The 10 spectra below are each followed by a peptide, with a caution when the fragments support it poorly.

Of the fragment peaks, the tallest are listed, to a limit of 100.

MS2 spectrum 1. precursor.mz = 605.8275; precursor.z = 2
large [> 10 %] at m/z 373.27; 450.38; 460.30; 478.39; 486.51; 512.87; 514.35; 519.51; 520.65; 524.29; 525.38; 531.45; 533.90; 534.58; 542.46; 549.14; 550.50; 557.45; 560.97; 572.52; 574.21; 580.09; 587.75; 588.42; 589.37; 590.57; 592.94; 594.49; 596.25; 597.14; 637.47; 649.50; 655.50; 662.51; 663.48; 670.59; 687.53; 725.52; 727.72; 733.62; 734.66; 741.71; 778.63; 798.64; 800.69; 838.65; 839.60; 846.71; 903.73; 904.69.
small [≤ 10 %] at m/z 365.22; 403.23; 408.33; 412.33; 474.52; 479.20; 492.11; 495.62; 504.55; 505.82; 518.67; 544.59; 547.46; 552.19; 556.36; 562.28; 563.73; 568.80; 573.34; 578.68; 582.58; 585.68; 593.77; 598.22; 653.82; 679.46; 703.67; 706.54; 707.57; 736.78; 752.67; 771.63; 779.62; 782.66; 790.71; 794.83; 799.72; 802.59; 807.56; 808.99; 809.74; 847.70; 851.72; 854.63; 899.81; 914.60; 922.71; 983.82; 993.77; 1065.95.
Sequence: GSYGLAPYLAAK
Match confidence: 0.99
Modifications: none
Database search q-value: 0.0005
Precursor neutral mass: 1209.640 Da
Interpreted peaks: y6 at 662.51, y7 at 733.62, y8 at 846.71, y9 at 903.73, b4 at 365.22, b5 at 478.39, b9 at 922.71, y5-H2O at 547.46, b5-H2O at 460.30, b6-H2O at 531.45, a5 at 450.38, p-H2O²⁺ at 597.14, b5+i at 479.20, y6+i at 663.48, y7+i at 734.66, y8+i at 847.70, y9+i at 904.69

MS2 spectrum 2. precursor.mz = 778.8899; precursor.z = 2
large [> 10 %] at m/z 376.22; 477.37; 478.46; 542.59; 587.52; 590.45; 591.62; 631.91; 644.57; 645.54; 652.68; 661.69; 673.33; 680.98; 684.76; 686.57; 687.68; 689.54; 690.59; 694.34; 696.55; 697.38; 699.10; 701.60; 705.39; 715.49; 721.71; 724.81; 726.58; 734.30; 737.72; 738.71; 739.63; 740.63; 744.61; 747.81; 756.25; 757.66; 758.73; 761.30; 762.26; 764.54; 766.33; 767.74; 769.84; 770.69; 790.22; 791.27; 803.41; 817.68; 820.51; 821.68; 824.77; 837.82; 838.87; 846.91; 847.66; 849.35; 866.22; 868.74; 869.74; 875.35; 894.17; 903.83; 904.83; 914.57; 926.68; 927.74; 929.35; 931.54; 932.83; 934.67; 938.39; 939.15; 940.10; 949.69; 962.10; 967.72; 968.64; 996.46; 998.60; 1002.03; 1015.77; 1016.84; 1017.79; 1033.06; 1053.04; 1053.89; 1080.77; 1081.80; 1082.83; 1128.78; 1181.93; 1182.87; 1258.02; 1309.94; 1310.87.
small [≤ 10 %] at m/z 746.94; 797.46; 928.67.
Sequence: GLEELM[+15.9949]MFLTQTK
Match confidence: 0.70
Runners-up: GLEELMM[+15.9949]FLTQTK (confidence 0.25)
These differ only in where the modification sits.
Precursor neutral mass: 1555.765 Da
Interpreted peaks for the first candidate: y4 at 477.37, y5 at 590.45, y6 at 737.72, y7 at 868.74, y8 at 1015.77, y9 at 1128.78, y10 at 1258.02, b5 at 542.59, b6 at 689.54, b7 at 820.51, b8 at 967.72, b9 at 1080.77, b10 at 1181.93, b11 at 1309.94, b8-H2O at 949.69, p-H2O²⁺ at 769.84, y4+i at 478.46, b6+i at 690.59, y7+i at 869.74, b8+i at 968.64, y8+i at 1016.84, b9+i at 1081.80, b10+i at 1182.87, b11+i at 1310.87

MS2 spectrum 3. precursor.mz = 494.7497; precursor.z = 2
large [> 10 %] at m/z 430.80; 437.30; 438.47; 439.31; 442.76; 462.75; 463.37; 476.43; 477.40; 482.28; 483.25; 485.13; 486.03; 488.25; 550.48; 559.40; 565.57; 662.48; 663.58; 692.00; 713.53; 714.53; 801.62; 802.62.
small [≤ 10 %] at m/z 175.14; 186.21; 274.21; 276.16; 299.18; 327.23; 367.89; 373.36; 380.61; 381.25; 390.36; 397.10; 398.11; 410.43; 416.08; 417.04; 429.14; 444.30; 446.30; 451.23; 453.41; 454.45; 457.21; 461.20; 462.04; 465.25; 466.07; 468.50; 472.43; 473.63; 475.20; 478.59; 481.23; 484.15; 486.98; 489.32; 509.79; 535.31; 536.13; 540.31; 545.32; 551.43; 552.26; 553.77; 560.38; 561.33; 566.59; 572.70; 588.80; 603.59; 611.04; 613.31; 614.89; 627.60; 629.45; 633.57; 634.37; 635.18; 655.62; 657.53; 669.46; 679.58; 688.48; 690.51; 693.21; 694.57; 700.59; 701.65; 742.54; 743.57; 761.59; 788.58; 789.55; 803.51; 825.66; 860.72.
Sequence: M[+15.9949]QYLYVR
Match confidence: 0.90
Modifications: oxidation on M1
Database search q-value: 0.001
Precursor neutral mass: 987.485 Da
Interpreted peaks: y1 at 175.14, y2 at 274.21, y3 at 437.30, y4 at 550.48, y5 at 713.53, b2 at 276.16, b4 at 552.26, b4-NH3 at 535.31, p-H2O²⁺ at 486.03, y4+i at 551.43, y5+i at 714.53

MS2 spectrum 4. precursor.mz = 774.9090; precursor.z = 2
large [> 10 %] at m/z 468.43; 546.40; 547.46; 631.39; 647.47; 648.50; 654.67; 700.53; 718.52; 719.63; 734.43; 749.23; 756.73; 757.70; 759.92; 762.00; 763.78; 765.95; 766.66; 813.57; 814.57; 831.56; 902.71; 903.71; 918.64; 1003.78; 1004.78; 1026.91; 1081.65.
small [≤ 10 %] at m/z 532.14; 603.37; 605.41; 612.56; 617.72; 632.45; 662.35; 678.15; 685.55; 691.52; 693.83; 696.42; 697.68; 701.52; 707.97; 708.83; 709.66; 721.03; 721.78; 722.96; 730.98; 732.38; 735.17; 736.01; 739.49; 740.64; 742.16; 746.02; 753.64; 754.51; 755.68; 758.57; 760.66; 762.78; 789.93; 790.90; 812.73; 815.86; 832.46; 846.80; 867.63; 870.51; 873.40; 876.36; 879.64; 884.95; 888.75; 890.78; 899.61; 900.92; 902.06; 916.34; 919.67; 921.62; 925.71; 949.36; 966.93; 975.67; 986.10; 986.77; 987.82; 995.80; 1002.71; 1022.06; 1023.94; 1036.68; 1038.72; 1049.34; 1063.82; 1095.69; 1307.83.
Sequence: [+42.0106]-AIQLYSLATPNGMK
Match confidence: 0.90
Modifications: acetylation on the N-terminus
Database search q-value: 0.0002
Precursor neutral mass: 1547.803 Da
Interpreted peaks: y5 at 546.40, y6 at 647.47, y9 at 918.64, y10 at 1081.65, b4 at 468.43, b5 at 631.39, b8 at 902.71, b9 at 1003.78, b6-H2O at 700.53, b7-H2O at 813.57, y7 or b6 at 718.52, y8 or b7 at 831.56, p-H2O²⁺ at 765.95, y5+i at 547.46, b5+i at 632.45, y6+i at 648.50, b8+i at 903.71, y9+i at 919.67, b9+i at 1004.78

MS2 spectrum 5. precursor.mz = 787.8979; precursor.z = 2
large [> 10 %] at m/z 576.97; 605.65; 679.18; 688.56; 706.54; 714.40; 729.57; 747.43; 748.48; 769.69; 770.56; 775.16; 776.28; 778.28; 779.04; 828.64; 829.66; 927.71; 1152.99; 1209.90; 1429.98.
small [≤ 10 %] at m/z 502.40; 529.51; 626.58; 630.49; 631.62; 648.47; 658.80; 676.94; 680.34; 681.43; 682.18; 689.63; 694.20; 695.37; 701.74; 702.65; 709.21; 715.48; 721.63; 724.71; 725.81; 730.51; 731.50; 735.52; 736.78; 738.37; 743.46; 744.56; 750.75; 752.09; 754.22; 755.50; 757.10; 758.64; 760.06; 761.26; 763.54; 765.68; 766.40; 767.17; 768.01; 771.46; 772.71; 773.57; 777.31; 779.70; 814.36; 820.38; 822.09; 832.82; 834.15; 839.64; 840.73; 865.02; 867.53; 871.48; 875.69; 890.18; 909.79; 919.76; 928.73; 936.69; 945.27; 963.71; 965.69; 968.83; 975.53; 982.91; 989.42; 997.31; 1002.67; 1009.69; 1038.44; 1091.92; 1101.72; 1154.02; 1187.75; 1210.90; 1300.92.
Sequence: SMFGPQVPDEVLQK
Match confidence: 0.99
Modifications: none
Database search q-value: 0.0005
Precursor neutral mass: 1573.781 Da
Interpreted peaks: y7 at 828.64, y8 at 927.71, y10 at 1152.99, y10²⁺ at 576.97, y11 at 1209.90, y11²⁺ at 605.65, y12²⁺ at 679.18, b6 at 648.47, b7 at 747.43, b11 at 1187.75, b12 at 1300.92, y6-NH3 at 714.40, b5-H2O at 502.40, b6-H2O at 630.49, b7-H2O at 729.57, b7+i at 748.48, y7+i at 829.66, y8+i at 928.73, y10+i at 1154.02, y11+i at 1210.90

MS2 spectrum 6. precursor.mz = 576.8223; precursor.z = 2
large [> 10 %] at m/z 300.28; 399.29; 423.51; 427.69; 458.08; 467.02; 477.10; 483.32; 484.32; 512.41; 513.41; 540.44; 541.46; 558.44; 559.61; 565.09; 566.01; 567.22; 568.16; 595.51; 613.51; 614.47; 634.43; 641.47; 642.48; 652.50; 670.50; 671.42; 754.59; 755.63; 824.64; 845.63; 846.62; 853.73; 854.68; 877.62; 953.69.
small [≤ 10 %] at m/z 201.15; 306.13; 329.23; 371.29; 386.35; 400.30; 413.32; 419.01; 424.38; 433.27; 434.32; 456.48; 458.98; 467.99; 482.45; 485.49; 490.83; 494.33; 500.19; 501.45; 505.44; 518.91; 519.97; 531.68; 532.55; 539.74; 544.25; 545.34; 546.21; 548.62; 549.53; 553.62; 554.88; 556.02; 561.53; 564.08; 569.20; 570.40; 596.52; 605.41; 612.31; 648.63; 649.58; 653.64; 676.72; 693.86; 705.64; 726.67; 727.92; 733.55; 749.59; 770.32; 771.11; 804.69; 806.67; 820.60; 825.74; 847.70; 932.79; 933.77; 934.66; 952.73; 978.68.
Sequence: AEVVITGPGPGR
Match confidence: 0.99
Modifications: none
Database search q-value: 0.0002
Precursor neutral mass: 1151.630 Da
Interpreted peaks: y3 at 329.23, y4 at 386.35, y5 at 483.32, y6 at 540.44, y7 at 641.47, y8 at 754.59, y9 at 853.73, y10 at 952.73, y10²⁺ at 477.10, b2 at 201.15, b3 at 300.28, b4 at 399.29, b5 at 512.41, b6 at 613.51, b7 at 670.50, b9 at 824.64, b11 at 978.68, b5-H2O at 494.33, b6-H2O at 595.51, b7-H2O at 652.50, b8-H2O at 749.59, a4 at 371.29, p-H2O²⁺ at 568.16, b4+i at 400.30, y5+i at 484.32, b5+i at 513.41, y6+i at 541.46, b6+i at 614.47, y7+i at 642.48, b7-H2O+i at 653.64, b7+i at 671.42, y8+i at 755.63, b9+i at 825.74, y9+i at 854.68

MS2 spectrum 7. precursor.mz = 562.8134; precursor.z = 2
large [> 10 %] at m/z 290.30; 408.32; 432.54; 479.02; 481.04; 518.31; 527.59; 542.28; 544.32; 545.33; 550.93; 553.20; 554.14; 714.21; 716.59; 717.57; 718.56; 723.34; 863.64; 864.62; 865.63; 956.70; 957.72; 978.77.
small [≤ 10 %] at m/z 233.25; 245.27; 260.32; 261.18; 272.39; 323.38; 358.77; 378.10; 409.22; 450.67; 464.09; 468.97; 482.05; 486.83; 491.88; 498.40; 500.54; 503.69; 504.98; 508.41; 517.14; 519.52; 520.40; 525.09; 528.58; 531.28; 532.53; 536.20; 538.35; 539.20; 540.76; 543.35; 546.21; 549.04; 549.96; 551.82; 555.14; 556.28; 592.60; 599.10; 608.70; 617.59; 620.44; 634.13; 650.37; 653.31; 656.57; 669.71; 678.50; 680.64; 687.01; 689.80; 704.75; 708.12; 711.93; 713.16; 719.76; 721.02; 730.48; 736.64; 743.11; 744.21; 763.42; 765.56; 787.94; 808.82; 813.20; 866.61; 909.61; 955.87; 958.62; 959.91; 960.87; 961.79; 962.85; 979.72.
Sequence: APPELVEELK
Match confidence: 0.98
Modifications: none
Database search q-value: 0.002
Precursor neutral mass: 1123.612 Da
Interpreted peaks: y2 at 260.32, y4 at 518.31, y5 at 617.59, y6 at 730.48, y8 at 956.70, y8²⁺ at 479.02, y9²⁺ at 527.59, b5 at 508.41, b7 at 736.64, b9 at 978.77, p-H2O²⁺ at 554.14, y8+i at 957.72, b9+i at 979.72

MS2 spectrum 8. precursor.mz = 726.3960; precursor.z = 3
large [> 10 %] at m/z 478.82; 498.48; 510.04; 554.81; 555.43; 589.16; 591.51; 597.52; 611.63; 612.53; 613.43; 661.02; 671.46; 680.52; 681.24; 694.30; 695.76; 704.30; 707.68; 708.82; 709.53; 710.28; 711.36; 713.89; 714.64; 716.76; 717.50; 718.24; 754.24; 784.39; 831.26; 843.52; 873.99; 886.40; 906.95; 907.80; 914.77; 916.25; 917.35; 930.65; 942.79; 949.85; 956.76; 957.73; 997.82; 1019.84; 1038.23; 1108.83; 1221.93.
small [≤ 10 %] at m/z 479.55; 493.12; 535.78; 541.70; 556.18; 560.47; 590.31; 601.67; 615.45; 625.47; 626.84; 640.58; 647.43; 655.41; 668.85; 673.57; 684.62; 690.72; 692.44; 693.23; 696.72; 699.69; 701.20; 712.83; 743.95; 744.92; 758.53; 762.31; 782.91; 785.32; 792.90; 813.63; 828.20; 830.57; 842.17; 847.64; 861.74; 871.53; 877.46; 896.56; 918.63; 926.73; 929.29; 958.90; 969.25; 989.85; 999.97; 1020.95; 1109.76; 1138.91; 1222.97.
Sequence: HGAGVPAYELLLPTSGPGITAR
Match confidence: 0.98
Modifications: none
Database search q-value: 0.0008
Precursor neutral mass: 2176.166 Da
Interpreted peaks: y7 at 671.46, y8 at 758.53, y10 at 956.76, y11²⁺ at 535.78, b10²⁺ at 498.48, b11 at 1108.83, b11²⁺ at 554.81, b12 at 1221.93, b12²⁺ at 611.63, b15²⁺ at 754.24, b17²⁺ at 831.26, b19²⁺ at 916.25, y10+i at 957.73, b11+i at 1109.76, b12+i at 1222.97

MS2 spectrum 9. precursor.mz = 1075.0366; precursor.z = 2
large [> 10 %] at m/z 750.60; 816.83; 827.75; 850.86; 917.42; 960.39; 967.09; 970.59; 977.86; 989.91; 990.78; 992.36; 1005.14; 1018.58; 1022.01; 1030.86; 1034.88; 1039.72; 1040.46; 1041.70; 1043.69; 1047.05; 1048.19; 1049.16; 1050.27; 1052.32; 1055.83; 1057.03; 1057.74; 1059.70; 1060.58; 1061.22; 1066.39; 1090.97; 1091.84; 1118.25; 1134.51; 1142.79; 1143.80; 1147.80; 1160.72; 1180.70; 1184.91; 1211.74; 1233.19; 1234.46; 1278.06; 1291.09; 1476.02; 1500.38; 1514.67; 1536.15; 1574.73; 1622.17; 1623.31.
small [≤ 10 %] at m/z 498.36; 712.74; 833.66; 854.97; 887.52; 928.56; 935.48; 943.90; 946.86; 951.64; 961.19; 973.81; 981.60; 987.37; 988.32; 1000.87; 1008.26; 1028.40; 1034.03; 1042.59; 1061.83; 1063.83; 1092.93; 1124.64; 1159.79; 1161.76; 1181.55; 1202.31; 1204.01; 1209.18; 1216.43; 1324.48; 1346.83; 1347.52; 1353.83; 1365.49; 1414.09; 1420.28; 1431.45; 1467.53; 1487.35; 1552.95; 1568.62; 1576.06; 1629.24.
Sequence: DDPTVSDESLTPTFASVVLR
Match confidence: 0.90
Modifications: none
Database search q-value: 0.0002
Precursor neutral mass: 2148.059 Da
Interpreted peaks: y9 at 989.91, y10 at 1090.97, y11 at 1204.01, y12 at 1291.09, y15 at 1622.17, y18²⁺ at 960.39, b9 at 946.86, b10 at 1059.70, b11 at 1160.72, b9-H2O at 928.56, b11-H2O at 1142.79, p-H2O²⁺ at 1066.39, y9+i at 990.78, y10+i at 1091.84, b11+i at 1161.76, y15+i at 1623.31

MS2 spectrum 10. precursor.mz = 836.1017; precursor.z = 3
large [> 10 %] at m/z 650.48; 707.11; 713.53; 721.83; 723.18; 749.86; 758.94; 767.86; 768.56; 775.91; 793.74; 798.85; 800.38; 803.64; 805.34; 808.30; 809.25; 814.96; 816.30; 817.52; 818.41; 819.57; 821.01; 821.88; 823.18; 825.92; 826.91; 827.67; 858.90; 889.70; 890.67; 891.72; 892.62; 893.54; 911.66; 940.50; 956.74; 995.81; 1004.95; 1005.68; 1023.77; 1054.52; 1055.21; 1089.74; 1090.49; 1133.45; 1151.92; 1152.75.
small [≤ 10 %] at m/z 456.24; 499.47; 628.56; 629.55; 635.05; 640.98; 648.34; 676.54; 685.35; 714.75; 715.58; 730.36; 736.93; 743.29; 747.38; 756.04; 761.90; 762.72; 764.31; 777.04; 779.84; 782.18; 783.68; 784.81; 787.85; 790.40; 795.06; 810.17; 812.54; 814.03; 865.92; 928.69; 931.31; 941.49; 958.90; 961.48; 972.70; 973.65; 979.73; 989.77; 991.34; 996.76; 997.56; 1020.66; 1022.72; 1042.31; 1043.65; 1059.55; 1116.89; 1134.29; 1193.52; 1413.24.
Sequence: GAISAVEYTSDLPQLPQNYSKPK
Match confidence: 0.98
Modifications: none
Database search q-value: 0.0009
Precursor neutral mass: 2505.283 Da
Interpreted peaks: y11²⁺ at 650.48, y12²⁺ at 707.11, y14²⁺ at 808.30, y15²⁺ at 858.90, y17²⁺ at 1004.95, y18²⁺ at 1054.52, y19²⁺ at 1089.74, y20²⁺ at 1133.45, y22³⁺ at 817.52, b6 at 499.47, b9 at 892.62, y13²⁺ or b15-H2O²⁺ at 764.31, b9+i at 893.54

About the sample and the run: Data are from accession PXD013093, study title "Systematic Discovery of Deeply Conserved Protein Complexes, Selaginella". The origin of the sample is Selaginella moellendorffii. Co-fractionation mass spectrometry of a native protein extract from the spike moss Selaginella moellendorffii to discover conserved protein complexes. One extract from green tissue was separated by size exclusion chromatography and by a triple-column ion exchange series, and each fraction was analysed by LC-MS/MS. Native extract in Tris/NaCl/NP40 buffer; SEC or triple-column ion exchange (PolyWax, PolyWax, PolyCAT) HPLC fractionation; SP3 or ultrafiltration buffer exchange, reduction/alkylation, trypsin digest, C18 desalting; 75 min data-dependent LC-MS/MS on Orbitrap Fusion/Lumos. Digestion was done with trypsin. The mass spectrometer was Orbitrap Fusion Lumos. Fragment m/z values are accurate only to about 0.5.